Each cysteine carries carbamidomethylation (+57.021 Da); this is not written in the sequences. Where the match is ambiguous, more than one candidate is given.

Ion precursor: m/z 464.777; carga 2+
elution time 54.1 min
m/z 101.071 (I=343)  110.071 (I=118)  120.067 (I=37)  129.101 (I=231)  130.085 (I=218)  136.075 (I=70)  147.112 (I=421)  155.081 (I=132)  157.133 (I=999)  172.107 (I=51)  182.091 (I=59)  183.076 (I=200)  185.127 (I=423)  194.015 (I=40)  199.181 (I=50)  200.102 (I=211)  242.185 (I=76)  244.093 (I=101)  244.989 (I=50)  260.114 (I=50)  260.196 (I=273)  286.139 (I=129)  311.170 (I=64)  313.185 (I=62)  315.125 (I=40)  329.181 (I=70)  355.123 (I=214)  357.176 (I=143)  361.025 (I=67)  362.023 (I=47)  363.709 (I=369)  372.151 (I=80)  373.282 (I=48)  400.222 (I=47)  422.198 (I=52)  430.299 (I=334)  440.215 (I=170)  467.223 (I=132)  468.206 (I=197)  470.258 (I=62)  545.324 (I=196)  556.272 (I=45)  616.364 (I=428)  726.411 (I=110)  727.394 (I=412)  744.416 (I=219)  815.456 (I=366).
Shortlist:
#1 LAQADGLLK [0.99]
Formula: C41H73N11O13
Backbone bonds with an ion: 8 of 8
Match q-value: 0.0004
Protein match: 40S ribosomal protein S21 (DASC09_016710, A0AAV5QI46)
Neutral mass: 927.539 Da
Order not fixed by the main ion series: none
Peak identities:
157.133: a2
616.364: y6
185.127: b2
147.112: y1
727.394: y7-17
363.709: y7-18^2+
815.456: y8
101.071: imm Q
430.299: y4
260.196: y2
129.101: y1-18
744.416: y7
130.085: y1-17
200.102: internal AQ
545.324: y5
357.176: internal ADGL
286.139: internal DGL
726.411: y7-18
244.093: internal ADG
372.151: internal QADG
242.185: y2-18
313.185: b3
172.107: internal AQ-28
373.282: y3
556.272: b6
315.125: internal QAD

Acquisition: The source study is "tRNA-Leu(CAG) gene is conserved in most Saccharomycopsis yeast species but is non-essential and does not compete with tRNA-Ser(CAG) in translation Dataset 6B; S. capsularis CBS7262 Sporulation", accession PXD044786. Sample species: Saccharomycopsis capsularis. The proteins underwent trypsin digestion. MS/MS on Q Exactive, fragmentation by HCD.